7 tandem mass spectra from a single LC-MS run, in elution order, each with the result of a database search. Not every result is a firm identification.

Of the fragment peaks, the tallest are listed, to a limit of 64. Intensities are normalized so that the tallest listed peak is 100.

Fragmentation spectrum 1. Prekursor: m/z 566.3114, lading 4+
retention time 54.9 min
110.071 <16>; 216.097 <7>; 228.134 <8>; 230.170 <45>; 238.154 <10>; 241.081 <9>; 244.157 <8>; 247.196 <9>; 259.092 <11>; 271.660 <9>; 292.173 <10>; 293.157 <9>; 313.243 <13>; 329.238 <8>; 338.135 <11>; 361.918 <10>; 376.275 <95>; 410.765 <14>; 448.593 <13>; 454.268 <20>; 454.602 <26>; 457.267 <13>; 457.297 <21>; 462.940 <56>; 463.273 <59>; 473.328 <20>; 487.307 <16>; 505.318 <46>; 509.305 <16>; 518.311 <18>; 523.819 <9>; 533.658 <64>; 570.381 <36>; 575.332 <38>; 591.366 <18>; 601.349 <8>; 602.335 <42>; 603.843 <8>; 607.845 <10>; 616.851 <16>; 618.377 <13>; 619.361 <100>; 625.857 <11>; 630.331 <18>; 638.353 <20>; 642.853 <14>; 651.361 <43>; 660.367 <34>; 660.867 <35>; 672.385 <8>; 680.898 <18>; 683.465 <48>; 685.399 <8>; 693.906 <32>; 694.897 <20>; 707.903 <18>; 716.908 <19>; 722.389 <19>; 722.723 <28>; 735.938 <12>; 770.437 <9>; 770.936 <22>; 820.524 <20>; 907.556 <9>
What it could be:
1. (tmt)-VQLLHSQNTS(ph)LINQ(deam)K(tmt) 90%
Monoisotopic mass: 2261.2186 Da; Matched intensity: 50%; Measured neutral mass: 2261.216 Da; Residues whose order the peaks leave open: S10-I12
Fragment ions:
110.071 <16> <immonium H>; 216.097 <7> <SQ internal>; 228.134 <8> <IN internal>; 230.170 <45> <cleaved tag>; 238.154 <10> <n/a>; 241.081 <9> <n/a>; 244.157 <8> <n/a>; 247.196 <9> <n/a>; 259.092 <11> <n/a>; 271.660 <9> <n/a>; 292.173 <10> <n/a>; 293.157 <9> <n/a>; 313.243 <13> <n/a>; 329.238 <8> <b1>; 338.135 <11> <n/a>; 361.918 <10> <n/a>; 376.275 <95> <y1>; 410.765 <14> <b5^2>; 448.593 <13> <n/a>; 454.268 <20> <n/a>; 454.602 <26> <n/a>; 457.267 <13> <n/a>; 457.297 <21> <b2>; 462.940 <56> <n/a>; 463.273 <59> <n/a>; 473.328 <20> <n/a>; 487.307 <16> <y2-H2O>; 505.318 <46> <y2>; 509.305 <16> <b7-H2O^2>; 518.311 <18> <b7^2>; 523.819 <9> <n/a>; 533.658 <64> <n/a>; 570.381 <36> <b3>; 575.332 <38> <b8^2>; 591.366 <18> <n/a>; 601.349 <8> <y3-H2O>; 602.335 <42> <y3-NH3>; 603.843 <8> <n/a>; 607.845 <10> <n/a>; 616.851 <16> <b9-H2O^2>; 618.377 <13> <n/a>; 619.361 <100> <y3>; 625.857 <11> <b9^2>; 630.331 <18> <n/a>; 638.353 <20> <n/a>; 642.853 <14> <n/a>; 651.361 <43> <n/a>; 660.367 <34> <b10-H3PO4^2>; 660.867 <35> <b10-H3PO4^2 13C>; 672.385 <8> <n/a>; 680.898 <18> <n/a>; 683.465 <48> <b4>; 685.399 <8> <n/a>; 693.906 <32> <n/a>; 694.897 <20> <n/a>; 707.903 <18> <n/a>; 716.908 <19> <b11-H3PO4^2>; 722.389 <19> <n/a>; 722.723 <28> <n/a>; 735.938 <12> <n/a>; 770.437 <9> <n/a>; 770.936 <22> <n/a>; 820.524 <20> <b5>; 907.556 <9> <b6>

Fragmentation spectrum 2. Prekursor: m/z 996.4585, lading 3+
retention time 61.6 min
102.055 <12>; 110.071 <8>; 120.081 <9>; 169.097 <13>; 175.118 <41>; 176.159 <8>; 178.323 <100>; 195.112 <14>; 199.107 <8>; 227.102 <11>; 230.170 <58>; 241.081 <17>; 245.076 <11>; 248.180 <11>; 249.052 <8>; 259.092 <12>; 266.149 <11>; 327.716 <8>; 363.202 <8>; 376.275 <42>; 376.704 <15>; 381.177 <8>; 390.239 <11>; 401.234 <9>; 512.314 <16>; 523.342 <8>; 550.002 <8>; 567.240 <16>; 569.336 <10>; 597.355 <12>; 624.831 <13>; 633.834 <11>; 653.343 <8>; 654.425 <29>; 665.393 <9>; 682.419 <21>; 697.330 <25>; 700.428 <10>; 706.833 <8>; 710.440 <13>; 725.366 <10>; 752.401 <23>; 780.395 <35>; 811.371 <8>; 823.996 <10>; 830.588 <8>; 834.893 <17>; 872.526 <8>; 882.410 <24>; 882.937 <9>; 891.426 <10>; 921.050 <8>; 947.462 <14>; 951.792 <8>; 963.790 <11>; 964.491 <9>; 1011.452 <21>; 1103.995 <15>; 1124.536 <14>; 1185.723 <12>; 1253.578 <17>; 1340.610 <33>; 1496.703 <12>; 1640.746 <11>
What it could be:
1. (tmt)-RGS(ph)GLPPEGADGSGVSELEANPFYDR selected as M+1 99%
Monoisotopic mass: 2985.3708 Da; Matched intensity: 47%; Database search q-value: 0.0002; Source protein: ATP synthase mitochondrial F1 complex assembly factor 1 (Atpaf1, Q811I0); Measured neutral mass: 2986.354 Da (M+1 peak); Residues whose order the peaks leave open: R1-L5, P6-D11, G12-S13, G14-V15, P22-D25
Fragment ions:
102.055 <12> <immonium E>; 110.071 <8> <n/a>; 120.081 <9> <immonium F>; 169.097 <13> <n/a>; 175.118 <41> <y1>; 176.159 <8> <n/a>; 178.323 <100> <n/a>; 195.112 <14> <n/a>; 199.107 <8> <n/a>; 227.102 <11> <n/a>; 230.170 <58> <cleaved tag>; 241.081 <17> <n/a>; 245.076 <11> <n/a>; 248.180 <11> <n/a>; 249.052 <8> <n/a>; 259.092 <12> <n/a>; 266.149 <11> <n/a>; 327.716 <8> <n/a>; 363.202 <8> <n/a>; 376.275 <42> <n/a>; 376.704 <15> <n/a>; 381.177 <8> <PPEG internal>; 390.239 <11> <b6-H3PO4^2>; 401.234 <9> <n/a>; 512.314 <16> <b3-H3PO4>; 523.342 <8> <n/a>; 550.002 <8> <n/a>; 567.240 <16> <PPEGAD internal>; 569.336 <10> <b4-H3PO4>; 597.355 <12> <n/a>; 624.831 <13> <b11-H3PO4^2>; 633.834 <11> <n/a>; 653.343 <8> <b12-H3PO4^2>; 654.425 <29> <n/a>; 665.393 <9> <n/a>; 682.419 <21> <b5-H3PO4>; 697.330 <25> <y5>; 700.428 <10> <n/a>; 706.833 <8> <n/a>; 710.440 <13> <n/a>; 725.366 <10> <b14-H3PO4^2>; 752.401 <23> <a5>; 780.395 <35> <b5>; 811.371 <8> <y6>; 823.996 <10> <n/a>; 830.588 <8> <n/a>; 834.893 <17> <n/a>; 872.526 <8> <n/a>; 882.410 <24> <y7>; 882.937 <9> <b17-H3PO4^2>; 891.426 <10> <n/a>; 921.050 <8> <n/a>; 947.462 <14> <n/a>; 951.792 <8> <n/a>; 963.790 <11> <n/a>; 964.491 <9> <n/a>; 1011.452 <21> <y8>; 1103.995 <15> <y21^2>; 1124.536 <14> <y9>; 1185.723 <12> <n/a>; 1253.578 <17> <y10>; 1340.610 <33> <y11>; 1496.703 <12> <y13>; 1640.746 <11> <y15>

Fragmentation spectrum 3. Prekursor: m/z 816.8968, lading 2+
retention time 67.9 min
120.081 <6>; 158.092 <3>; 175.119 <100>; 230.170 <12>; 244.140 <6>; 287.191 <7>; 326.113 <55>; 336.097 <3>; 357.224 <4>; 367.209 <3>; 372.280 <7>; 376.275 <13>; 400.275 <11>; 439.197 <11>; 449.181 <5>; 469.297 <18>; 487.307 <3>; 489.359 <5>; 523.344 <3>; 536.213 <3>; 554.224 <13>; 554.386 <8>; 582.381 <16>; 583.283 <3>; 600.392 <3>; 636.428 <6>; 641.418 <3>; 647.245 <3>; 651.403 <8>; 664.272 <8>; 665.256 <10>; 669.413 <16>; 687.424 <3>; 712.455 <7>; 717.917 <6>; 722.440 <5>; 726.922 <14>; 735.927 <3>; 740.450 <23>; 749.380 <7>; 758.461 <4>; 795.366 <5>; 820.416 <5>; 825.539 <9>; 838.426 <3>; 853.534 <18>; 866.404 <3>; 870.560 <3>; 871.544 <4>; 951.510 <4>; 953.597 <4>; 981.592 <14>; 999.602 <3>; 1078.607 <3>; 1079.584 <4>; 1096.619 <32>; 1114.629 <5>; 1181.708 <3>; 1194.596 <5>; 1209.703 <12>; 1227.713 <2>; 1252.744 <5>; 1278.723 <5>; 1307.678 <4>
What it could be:
1. (tmt)-GLS(ph)LSALQDLC(mmts)R selected as M+2 70%
2. (tmt)-GLSLS(ph)ALQDLC(mmts)R selected as M+2 30%
Source protein: Troponin I, slow skeletal muscle (Tnni1, Q9WUZ5); Measured neutral mass: 1631.779 Da (M+2 peak)
Fragment ions (top candidate):
120.081 <6> <n/a>; 158.092 <3> <y1-NH3>; 175.119 <100> <y1>; 230.170 <12> <cleaved tag>; 244.140 <6> <n/a>; 287.191 <7> <b1>; 326.113 <55> <n/a>; 336.097 <3> <n/a>; 357.224 <4> <n/a>; 367.209 <3> <n/a>; 372.280 <7> <a2>; 376.275 <13> <n/a>; 400.275 <11> <b2>; 439.197 <11> <n/a>; 449.181 <5> <n/a>; 469.297 <18> <b3-H3PO4>; 487.307 <3> <n/a>; 489.359 <5> <n/a>; 523.344 <3> <n/a>; 536.213 <3> <n/a>; 554.224 <13> <n/a>; 554.386 <8> <n/a>; 582.381 <16> <b4-H3PO4>; 583.283 <3> <n/a>; 600.392 <3> <n/a>; 636.428 <6> <n/a>; 641.418 <3> <n/a>; 647.245 <3> <n/a>; 651.403 <8> <n/a>; 664.272 <8> <n/a>; 665.256 <10> <n/a>; 669.413 <16> <b5-H3PO4>; 687.424 <3> <n/a>; 712.455 <7> <n/a>; 717.917 <6> <n/a>; 722.440 <5> <n/a>; 726.922 <14> <n/a>; 735.927 <3> <n/a>; 740.450 <23> <b6-H3PO4>; 749.380 <7> <b5-H2O>; 758.461 <4> <n/a>; 795.366 <5> <n/a>; 820.416 <5> <b6-H2O>; 825.539 <9> <n/a>; 838.426 <3> <b6>; 853.534 <18> <b7-H3PO4>; 866.404 <3> <n/a>; 870.560 <3> <n/a>; 871.544 <4> <n/a>; 951.510 <4> <b7>; 953.597 <4> <n/a>; 981.592 <14> <b8-H3PO4>; 999.602 <3> <n/a>; 1078.607 <3> <n/a>; 1079.584 <4> <n/a>; 1096.619 <32> <b9-H3PO4>; 1114.629 <5> <n/a>; 1181.708 <3> <n/a>; 1194.596 <5> <b9>; 1209.703 <12> <b10-H3PO4>; 1227.713 <2> <n/a>; 1252.744 <5> <n/a>; 1278.723 <5> <n/a>; 1307.678 <4> <b10>

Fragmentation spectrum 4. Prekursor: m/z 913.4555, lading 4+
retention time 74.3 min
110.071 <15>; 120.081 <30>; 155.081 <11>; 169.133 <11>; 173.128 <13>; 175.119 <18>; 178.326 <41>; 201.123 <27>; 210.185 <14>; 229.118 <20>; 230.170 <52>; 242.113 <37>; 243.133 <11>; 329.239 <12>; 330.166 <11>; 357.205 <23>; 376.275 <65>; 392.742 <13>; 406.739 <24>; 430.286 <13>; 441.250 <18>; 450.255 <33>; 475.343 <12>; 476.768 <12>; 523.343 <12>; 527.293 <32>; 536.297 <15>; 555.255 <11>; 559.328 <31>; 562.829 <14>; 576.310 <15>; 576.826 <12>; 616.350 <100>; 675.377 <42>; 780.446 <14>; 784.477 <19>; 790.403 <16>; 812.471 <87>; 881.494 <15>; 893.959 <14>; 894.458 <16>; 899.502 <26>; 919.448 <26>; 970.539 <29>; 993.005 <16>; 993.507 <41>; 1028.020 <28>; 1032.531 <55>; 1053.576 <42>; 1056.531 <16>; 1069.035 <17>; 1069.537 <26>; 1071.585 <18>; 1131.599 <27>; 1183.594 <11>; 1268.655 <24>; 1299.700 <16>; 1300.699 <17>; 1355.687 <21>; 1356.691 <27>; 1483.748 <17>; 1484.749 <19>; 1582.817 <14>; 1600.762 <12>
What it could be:
1. (tmt)-VTQ(deam)GPVS(ph)ATVEVTSPTGFVQSHVLEDVSQSVR 90%
Monoisotopic mass: 3649.8079 Da; Matched intensity: 57%; Source protein: Synemin (Synm, Q70IV5); Measured neutral mass: 3649.793 Da; Residues whose order the peaks leave open: P5-V6, S7-S14, P15-T16, G17-F18, S28-V31
Fragment ions:
110.071 <15> <immonium H>; 120.081 <30> <immonium F>; 155.081 <11> <GP internal>; 169.133 <11> <n/a>; 173.128 <13> <TV-CO internal>; 175.119 <18> <y1>; 178.326 <41> <n/a>; 201.123 <27> <TV internal>; 210.185 <14> <n/a>; 229.118 <20> <VE internal>; 230.170 <52> <cleaved tag>; 242.113 <37> <n/a>; 243.133 <11> <LE internal>; 329.239 <12> <b1>; 330.166 <11> <TVE internal>; 357.205 <23> <n/a>; 376.275 <65> <n/a>; 392.742 <13> <n/a>; 406.739 <24> <n/a>; 430.286 <13> <b2>; 441.250 <18> <n/a>; 450.255 <33> <n/a>; 475.343 <12> <n/a>; 476.768 <12> <n/a>; 523.343 <12> <n/a>; 527.293 <32> <n/a>; 536.297 <15> <n/a>; 555.255 <11> <n/a>; 559.328 <31> <b3>; 562.829 <14> <n/a>; 576.310 <15> <y5>; 576.826 <12> <n/a>; 616.350 <100> <b4>; 675.377 <42> <y6>; 780.446 <14> <n/a>; 784.477 <19> <a6>; 790.403 <16> <y7>; 812.471 <87> <b6>; 881.494 <15> <b7-H3PO4>; 893.959 <14> <y16^2>; 894.458 <16> <y16^2 13C>; 899.502 <26> <n/a>; 919.448 <26> <y8>; 970.539 <29> <n/a>; 993.005 <16> <y18^2>; 993.507 <41> <n/a>; 1028.020 <28> <n/a>; 1032.531 <55> <y9>; 1053.576 <42> <b9-H3PO4>; 1056.531 <16> <n/a>; 1069.035 <17> <n/a>; 1069.537 <26> <n/a>; 1071.585 <18> <n/a>; 1131.599 <27> <y10>; 1183.594 <11> <n/a>; 1268.655 <24> <y11>; 1299.700 <16> <n/a>; 1300.699 <17> <n/a>; 1355.687 <21> <y12>; 1356.691 <27> <y12 13C>; 1483.748 <17> <y13>; 1484.749 <19> <y13 13C>; 1582.817 <14> <y14>; 1600.762 <12> <n/a>

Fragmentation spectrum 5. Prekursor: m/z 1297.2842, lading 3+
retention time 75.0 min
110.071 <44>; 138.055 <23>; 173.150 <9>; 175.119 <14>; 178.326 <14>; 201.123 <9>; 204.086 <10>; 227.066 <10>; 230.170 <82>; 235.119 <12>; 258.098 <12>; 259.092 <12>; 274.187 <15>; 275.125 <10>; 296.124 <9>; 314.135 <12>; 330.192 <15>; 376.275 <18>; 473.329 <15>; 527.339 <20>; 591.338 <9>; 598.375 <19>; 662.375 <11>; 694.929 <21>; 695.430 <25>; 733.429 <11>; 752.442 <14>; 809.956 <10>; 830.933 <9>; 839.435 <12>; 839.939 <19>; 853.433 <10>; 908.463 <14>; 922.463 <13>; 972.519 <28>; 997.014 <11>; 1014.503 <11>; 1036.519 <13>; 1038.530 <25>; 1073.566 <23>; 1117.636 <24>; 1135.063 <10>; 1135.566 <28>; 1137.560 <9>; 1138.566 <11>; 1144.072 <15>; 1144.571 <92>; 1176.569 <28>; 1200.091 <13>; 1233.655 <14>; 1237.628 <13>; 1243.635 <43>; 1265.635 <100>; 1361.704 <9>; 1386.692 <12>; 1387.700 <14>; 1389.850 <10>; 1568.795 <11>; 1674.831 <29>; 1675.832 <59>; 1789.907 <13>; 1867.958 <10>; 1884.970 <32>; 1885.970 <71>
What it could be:
1. (tmt)-M(ox)TIAGTTDTPT(ph)DVTHHPIPSEEDINFILNEVR selected as M+1 60%
2. (tmt)-M(ox)TIAGTTDT(ph)PTDVTHHPIPSEEDINFILNEVR selected as M+1 15%
3. (tmt)-M(ox)TIAGTTDTPTDVT(ph)HHPIPSEEDINFILNEVR selected as M+1 10%
Source protein: Glycerol-3-phosphate dehydrogenase, mitochondrial (Gpd2, Q64521); Measured neutral mass: 3888.831 Da (M+1 peak)
Fragment ions (top candidate):
110.071 <44> <immonium H>; 138.055 <23> <n/a>; 173.150 <9> <n/a>; 175.119 <14> <y1>; 178.326 <14> <n/a>; 201.123 <9> <n/a>; 204.086 <10> <n/a>; 227.066 <10> <n/a>; 230.170 <82> <cleaved tag>; 235.119 <12> <n/a>; 258.098 <12> <n/a>; 259.092 <12> <n/a>; 274.187 <15> <y2>; 275.125 <10> <n/a>; 296.124 <9> <n/a>; 314.135 <12> <n/a>; 330.192 <15> <n/a>; 376.275 <18> <n/a>; 473.329 <15> <n/a>; 527.339 <20> <b3-CH4SO>; 591.338 <9> <b3>; 598.375 <19> <b4-CH4SO>; 662.375 <11> <b4>; 694.929 <21> <n/a>; 695.430 <25> <n/a>; 733.429 <11> <n/a>; 752.442 <14> <n/a>; 809.956 <10> <n/a>; 830.933 <9> <n/a>; 839.435 <12> <n/a>; 839.939 <19> <n/a>; 853.433 <10> <n/a>; 908.463 <14> <n/a>; 922.463 <13> <n/a>; 972.519 <28> <b8-CH4SO>; 997.014 <11> <n/a>; 1014.503 <11> <n/a>; 1036.519 <13> <b8>; 1038.530 <25> <n/a>; 1073.566 <23> <b9-CH4SO>; 1117.636 <24> <y9>; 1135.063 <10> <n/a>; 1135.566 <28> <n/a>; 1137.560 <9> <b9>; 1138.566 <11> <b9 13C>; 1144.072 <15> <n/a>; 1144.571 <92> <n/a>; 1176.569 <28> <n/a>; 1200.091 <13> <n/a>; 1233.655 <14> <n/a>; 1237.628 <13> <y21^2>; 1243.635 <43> <n/a>; 1265.635 <100> <n/a>; 1361.704 <9> <y11>; 1386.692 <12> <n/a>; 1387.700 <14> <n/a>; 1389.850 <10> <n/a>; 1568.795 <11> <n/a>; 1674.831 <29> <y14>; 1675.832 <59> <y14 13C>; 1789.907 <13> <n/a>; 1867.958 <10> <y16-NH3>; 1884.970 <32> <y16>; 1885.970 <71> <y16 13C>

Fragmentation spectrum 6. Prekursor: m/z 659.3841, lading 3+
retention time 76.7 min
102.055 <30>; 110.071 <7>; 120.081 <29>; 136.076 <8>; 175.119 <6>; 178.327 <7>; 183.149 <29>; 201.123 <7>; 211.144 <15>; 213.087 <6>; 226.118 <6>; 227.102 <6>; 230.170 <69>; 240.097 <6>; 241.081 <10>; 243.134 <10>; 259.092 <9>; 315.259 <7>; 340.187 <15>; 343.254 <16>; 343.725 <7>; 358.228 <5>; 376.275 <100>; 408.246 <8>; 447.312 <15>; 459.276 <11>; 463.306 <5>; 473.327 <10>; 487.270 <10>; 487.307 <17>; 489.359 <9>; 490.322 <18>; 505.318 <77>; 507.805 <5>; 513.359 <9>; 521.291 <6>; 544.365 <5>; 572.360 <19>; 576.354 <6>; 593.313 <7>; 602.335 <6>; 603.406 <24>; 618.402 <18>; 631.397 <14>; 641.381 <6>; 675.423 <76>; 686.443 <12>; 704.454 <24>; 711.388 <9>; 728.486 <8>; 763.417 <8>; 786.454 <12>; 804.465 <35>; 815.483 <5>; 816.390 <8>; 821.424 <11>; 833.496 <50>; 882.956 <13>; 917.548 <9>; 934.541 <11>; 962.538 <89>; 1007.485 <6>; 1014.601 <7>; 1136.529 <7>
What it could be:
1. (tmt)-IFLTEQ(deam)PLEGLEK(tmt) 98%
Monoisotopic mass: 1975.1283 Da; Matched intensity: 76%; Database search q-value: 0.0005; Source protein: Dystrophin (Dmd, P11531); Measured neutral mass: 1975.130 Da; Residues whose order the peaks leave open: none
Fragment ions:
102.055 <30> <immonium E>; 110.071 <7> <n/a>; 120.081 <29> <immonium F>; 136.076 <8> <n/a>; 175.119 <6> <n/a>; 178.327 <7> <n/a>; 183.149 <29> <PL-CO internal>; 201.123 <7> <n/a>; 211.144 <15> <PL internal>; 213.087 <6> <n/a>; 226.118 <6> <n/a>; 227.102 <6> <Q(deam)P internal>; 230.170 <69> <cleaved tag>; 240.097 <6> <n/a>; 241.081 <10> <EQ(deam)-H2O internal>; 243.134 <10> <LE internal>; 259.092 <9> <EQ(deam) internal>; 315.259 <7> <a1>; 340.187 <15> <Q(deam)PL internal>; 343.254 <16> <b1>; 343.725 <7> <n/a>; 358.228 <5> <n/a>; 376.275 <100> <y1>; 408.246 <8> <n/a>; 447.312 <15> <n/a>; 459.276 <11> <y6^2>; 463.306 <5> <n/a>; 473.327 <10> <n/a>; 487.270 <10> <n/a>; 487.307 <17> <y2-H2O>; 489.359 <9> <n/a>; 490.322 <18> <b2>; 505.318 <77> <y2>; 507.805 <5> <y7^2>; 513.359 <9> <n/a>; 521.291 <6> <n/a>; 544.365 <5> <n/a>; 572.360 <19> <n/a>; 576.354 <6> <n/a>; 593.313 <7> <n/a>; 602.335 <6> <n/a>; 603.406 <24> <b3>; 618.402 <18> <y3>; 631.397 <14> <n/a>; 641.381 <6> <n/a>; 675.423 <76> <y4>; 686.443 <12> <b4-H2O>; 704.454 <24> <b4>; 711.388 <9> <n/a>; 728.486 <8> <n/a>; 763.417 <8> <n/a>; 786.454 <12> <y5-H2O>; 804.465 <35> <y5>; 815.483 <5> <b5-H2O>; 816.390 <8> <n/a>; 821.424 <11> <n/a>; 833.496 <50> <b5>; 882.956 <13> <n/a>; 917.548 <9> <y6>; 934.541 <11> <a6>; 962.538 <89> <b6>; 1007.485 <6> <n/a>; 1014.601 <7> <y7>; 1136.529 <7> <n/a>

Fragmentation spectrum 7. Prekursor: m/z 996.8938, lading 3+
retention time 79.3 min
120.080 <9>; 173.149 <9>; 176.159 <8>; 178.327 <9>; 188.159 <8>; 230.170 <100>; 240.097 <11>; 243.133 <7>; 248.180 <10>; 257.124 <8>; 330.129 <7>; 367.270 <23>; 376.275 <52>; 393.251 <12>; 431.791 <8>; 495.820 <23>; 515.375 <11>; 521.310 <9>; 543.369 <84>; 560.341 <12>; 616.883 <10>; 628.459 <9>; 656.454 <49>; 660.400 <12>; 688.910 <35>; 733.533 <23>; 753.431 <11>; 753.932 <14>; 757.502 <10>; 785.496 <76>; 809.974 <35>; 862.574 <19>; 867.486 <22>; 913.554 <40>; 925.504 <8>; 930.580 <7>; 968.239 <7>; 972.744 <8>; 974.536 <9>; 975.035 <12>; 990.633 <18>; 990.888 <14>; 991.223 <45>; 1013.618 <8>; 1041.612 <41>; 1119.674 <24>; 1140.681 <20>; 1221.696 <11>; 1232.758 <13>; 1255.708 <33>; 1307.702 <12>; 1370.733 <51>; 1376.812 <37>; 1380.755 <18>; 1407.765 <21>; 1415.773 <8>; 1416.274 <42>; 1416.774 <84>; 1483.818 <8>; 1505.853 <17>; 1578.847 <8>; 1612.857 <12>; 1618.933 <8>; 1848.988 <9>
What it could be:
1. (tmt)-IK(lac)LEQQVDDLEGSLEQEK(tmt)K(tmt) 75%
Measured neutral mass: 2987.660 Da
Fragment ions:
120.080 <9> <n/a>; 173.149 <9> <n/a>; 176.159 <8> <n/a>; 178.327 <9> <n/a>; 188.159 <8> <n/a>; 230.170 <100> <cleaved tag>; 240.097 <11> <n/a>; 243.133 <7> <LE internal>; 248.180 <10> <n/a>; 257.124 <8> <QQ internal>; 330.129 <7> <VDD internal>; 367.270 <23> <y2^2>; 376.275 <52> <y1>; 393.251 <12> <b4^2>; 431.791 <8> <y3^2>; 495.820 <23> <y4^2>; 515.375 <11> <a2>; 521.310 <9> <b6^2>; 543.369 <84> <b2>; 560.341 <12> <y5^2>; 616.883 <10> <y6^2>; 628.459 <9> <a3>; 656.454 <49> <b3>; 660.400 <12> <y7^2>; 688.910 <35> <y8^2>; 733.533 <23> <y2>; 753.431 <11> <y9^2>; 753.932 <14> <y9^2 13C>; 757.502 <10> <a4>; 785.496 <76> <b4>; 809.974 <35> <y10^2>; 862.574 <19> <y3>; 867.486 <22> <y11^2>; 913.554 <40> <b5>; 925.504 <8> <n/a>; 930.580 <7> <n/a>; 968.239 <7> <n/a>; 972.744 <8> <n/a>; 974.536 <9> <y13^2>; 975.035 <12> <y13^2 13C>; 990.633 <18> <y4>; 990.888 <14> <precursor-H2O^3>; 991.223 <45> <precursor-NH3^3>; 1013.618 <8> <a6>; 1041.612 <41> <b6>; 1119.674 <24> <y5>; 1140.681 <20> <b7>; 1221.696 <11> <n/a>; 1232.758 <13> <y6>; 1255.708 <33> <b8>; 1307.702 <12> <n/a>; 1370.733 <51> <b9>; 1376.812 <37> <y8>; 1380.755 <18> <n/a>; 1407.765 <21> <n/a>; 1415.773 <8> <n/a>; 1416.274 <42> <n/a>; 1416.774 <84> <n/a>; 1483.818 <8> <b10>; 1505.853 <17> <y9>; 1578.847 <8> <n/a>; 1612.857 <12> <b11>; 1618.933 <8> <y10>; 1848.988 <9> <y12>

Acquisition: Material from Mus musculus was analysed. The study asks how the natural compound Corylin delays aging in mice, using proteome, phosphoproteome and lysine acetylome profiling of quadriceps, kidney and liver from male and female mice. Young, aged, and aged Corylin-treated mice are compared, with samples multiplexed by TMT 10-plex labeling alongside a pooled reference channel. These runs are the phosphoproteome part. Sample conditions: strain: C57BL/6J; material: quadriceps muscle; extract: TiO2 phosphopeptide enrichment (acetyl-lysine flow-through); sex: female; mixed groups: young, aged, aged + Corylin, pooled reference. Enzymatic digestion was performed using trypsin. The experiment used Orbitrap Fusion Lumos as its mass spectrometer.